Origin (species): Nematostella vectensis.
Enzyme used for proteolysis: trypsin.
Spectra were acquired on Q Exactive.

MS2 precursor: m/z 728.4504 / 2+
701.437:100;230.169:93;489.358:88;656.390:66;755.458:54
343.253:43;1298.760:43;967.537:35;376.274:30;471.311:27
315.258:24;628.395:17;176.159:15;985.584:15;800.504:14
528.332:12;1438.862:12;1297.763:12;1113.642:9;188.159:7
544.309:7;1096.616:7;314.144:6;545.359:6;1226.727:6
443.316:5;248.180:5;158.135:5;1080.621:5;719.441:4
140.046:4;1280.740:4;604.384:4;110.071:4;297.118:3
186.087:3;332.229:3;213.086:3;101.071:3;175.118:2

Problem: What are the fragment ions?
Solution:
immonium Q 101.071
QG internal 186.087
PD internal 213.086
tag ion 230.169
QGQ internal 314.144
a1 315.258
b1 343.253
y1 376.274
a2 443.316
b2 471.311
y2 489.358
b3 528.332
y3 604.384
a4 628.395
b4 656.390
y4 701.437
parent-H2O²⁺ 719.441
b5 755.458
y5 800.504
b7 967.537
y7 985.584
b8 1080.621
y8-NH3 1096.616
y8 1113.642

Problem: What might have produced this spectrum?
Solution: [+229.1629]-LQGQVPDLK[+229.1629]
ID confidence: confident, 99%